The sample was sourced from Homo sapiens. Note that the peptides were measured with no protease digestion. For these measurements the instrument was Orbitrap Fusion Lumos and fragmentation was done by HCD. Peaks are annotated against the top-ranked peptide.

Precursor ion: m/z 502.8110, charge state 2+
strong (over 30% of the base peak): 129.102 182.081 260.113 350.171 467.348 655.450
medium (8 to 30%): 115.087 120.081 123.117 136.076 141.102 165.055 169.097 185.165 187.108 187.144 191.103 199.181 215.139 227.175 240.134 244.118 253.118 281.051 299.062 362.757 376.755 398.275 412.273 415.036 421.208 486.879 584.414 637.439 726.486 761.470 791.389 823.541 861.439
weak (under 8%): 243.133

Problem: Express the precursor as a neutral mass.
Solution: It is 1003.607 Da, since (m/z − 1.00728) × 2 gives that value.

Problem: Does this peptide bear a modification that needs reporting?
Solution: No, none.

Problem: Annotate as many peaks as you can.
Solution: 182.081 is y1 +Y, 253.118 is y2 +A, 350.171 is y3 +P, 421.208 is y4 +A, 584.414 is b5, 655.450 is b6 +A, 376.755 is b7^2 +P, 823.541 is b8 +A, 412.273 is b8^2, 637.439 is b6-H2O, 240.134 is internal APA, 136.076 is immonium Y

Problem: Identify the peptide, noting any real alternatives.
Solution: KTKILAPAY, probability 0.99